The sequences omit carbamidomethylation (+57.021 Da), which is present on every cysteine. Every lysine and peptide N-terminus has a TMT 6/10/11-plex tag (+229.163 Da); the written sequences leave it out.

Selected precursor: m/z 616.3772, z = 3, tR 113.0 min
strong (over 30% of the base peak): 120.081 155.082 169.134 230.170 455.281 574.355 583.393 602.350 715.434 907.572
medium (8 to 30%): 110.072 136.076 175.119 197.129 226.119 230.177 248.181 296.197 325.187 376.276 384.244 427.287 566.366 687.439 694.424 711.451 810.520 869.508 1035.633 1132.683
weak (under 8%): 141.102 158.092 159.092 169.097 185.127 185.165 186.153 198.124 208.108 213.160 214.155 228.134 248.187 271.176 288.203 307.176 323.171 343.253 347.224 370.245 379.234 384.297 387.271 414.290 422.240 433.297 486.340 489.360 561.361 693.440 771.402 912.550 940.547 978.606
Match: PGAFIPGAPVQPVVLR
Assignment confidence: high
Modifications: only the fixed ones | Elemental formula: C85[13C]4H144N21[15N]O20 | Monoisotopic mass: 1846.1032 Da | Share of listed intensity explained: 86% | Bond coverage: 14 of 15
Fragment ions: 120.08 -> F immonium, 141.10 -> int. AP-CO, 155.08 -> int. PG, 158.09 -> y1-NH3, 169.10 -> int. AP, 169.13 -> int. PV-CO, 175.12 -> y1, 185.17 -> int. VL-CO, 197.13 -> int. PV, 198.12 -> int. QP-CO, 213.16 -> int. VL, 226.12 -> int. QP, 228.13 -> int. VQ, 230.17 -> tag ion, 271.18 -> y2-NH3, 288.20 -> y2, 296.20 -> int. PVV, 323.17 -> int. PGAP, 325.19 -> int. PVQ, 370.25 -> y3-NH3, 384.24 -> b2, 387.27 -> y3, 422.24 -> int. PVQP, 427.29 -> a3, 455.28 -> b3, 486.34 -> y4, 566.37 -> y5-NH3, 574.36 -> a4, 583.39 -> y5, 602.35 -> b4, 687.44 -> a5, 694.42 -> y6-NH3, 711.45 -> y6, 715.43 -> b5, 810.52 -> y7, 869.51 -> b7, 907.57 -> y8, 912.55 -> a8, 940.55 -> b8, 978.61 -> y9, 1035.63 -> y10, 1132.68 -> y11

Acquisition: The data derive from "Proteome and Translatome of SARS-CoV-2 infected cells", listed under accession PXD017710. The sample comes from Homo sapiens. The sample: run type: fraction series; material: cells; fraction: 8. Proteolytic enzyme: trypsin. Instrument and fragmentation method: Q Exactive HF, HCD.